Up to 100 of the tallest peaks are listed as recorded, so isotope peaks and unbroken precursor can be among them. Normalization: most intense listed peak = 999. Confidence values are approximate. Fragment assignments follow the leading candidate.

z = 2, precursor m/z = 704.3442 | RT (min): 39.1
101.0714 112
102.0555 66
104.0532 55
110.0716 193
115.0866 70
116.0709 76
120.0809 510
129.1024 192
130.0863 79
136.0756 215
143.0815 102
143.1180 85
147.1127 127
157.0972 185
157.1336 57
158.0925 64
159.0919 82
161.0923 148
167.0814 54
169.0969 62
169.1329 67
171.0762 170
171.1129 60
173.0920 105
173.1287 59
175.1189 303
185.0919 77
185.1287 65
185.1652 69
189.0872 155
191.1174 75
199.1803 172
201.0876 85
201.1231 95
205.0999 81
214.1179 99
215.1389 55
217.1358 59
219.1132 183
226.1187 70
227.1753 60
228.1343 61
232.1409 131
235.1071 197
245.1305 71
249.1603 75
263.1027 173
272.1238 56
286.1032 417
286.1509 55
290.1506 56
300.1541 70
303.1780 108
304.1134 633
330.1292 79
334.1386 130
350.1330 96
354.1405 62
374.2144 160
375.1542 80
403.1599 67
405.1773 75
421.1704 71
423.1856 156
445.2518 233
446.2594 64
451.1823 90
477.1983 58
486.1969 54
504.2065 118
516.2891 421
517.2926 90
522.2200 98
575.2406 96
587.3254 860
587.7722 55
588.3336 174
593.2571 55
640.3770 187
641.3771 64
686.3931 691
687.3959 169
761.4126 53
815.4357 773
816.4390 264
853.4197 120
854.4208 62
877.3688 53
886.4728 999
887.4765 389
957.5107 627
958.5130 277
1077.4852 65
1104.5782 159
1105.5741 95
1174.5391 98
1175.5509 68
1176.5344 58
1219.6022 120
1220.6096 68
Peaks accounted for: 102.0555 is imm(E), 115.0866 is internal AA-CO, 120.0809 is imm(F), 143.0815 is internal AA, 143.1180 is internal VA-CO, 158.0925 is y1-NH3, 161.0923 is a2, 171.0762 is b2-H2O, 171.1129 is internal VA, 173.0920 is internal AE-CO, 175.1189 is y1, 189.0872 is b2, 191.1174 is internal FA-CO, 201.0876 is internal AE, 214.1179 is internal AAA, 219.1132 is internal FA, 232.1409 is y2, 235.1071 is internal DF-CO, 263.1027 is internal DF, 272.1238 is internal AAE, 286.1032 is b3-H2O, 286.1509 is y3-NH3, 290.1506 is internal FAA, 300.1541 is internal AEV, 303.1780 is y3, 304.1134 is b3, 334.1386 is internal DFA, 350.1330 is internal SDF, 374.2144 is y4, 405.1773 is internal DFAA, 421.1704 is internal SDFA, 423.1856 is a4, 445.2518 is y5, 446.2594 is y5 M+1, 451.1823 is b4, 504.2065 is b5-H2O, 516.2891 is y6, 517.2926 is y6 M+1, 522.2200 is b5, 575.2406 is b6-H2O, 587.3254 is y7, 588.3336 is y7 M+1, 593.2571 is b6, 686.3931 is y8, 687.3959 is y8 M+1, 815.4357 is y9, 816.4390 is y9 M+1, 886.4728 is y10, 887.4765 is y10 M+1, 957.5107 is y11, 958.5130 is y11 M+1, 1104.5782 is y12, 1105.5741 is y12 M+1, 1219.6022 is y13, 1220.6096 is y13 M+1
Peptide: TSDFAAEVAAAAAGR
Est. probability: 0.99
Chemical formula: C59H94N18O22 | Calculated mass: 1406.6790 Da | Error: -3.7 ppm | Explained intensity: 75% | Bonds covered: 13 of 14

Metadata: Proteins were cut into peptides with trypsin. Measured on Q Exactive.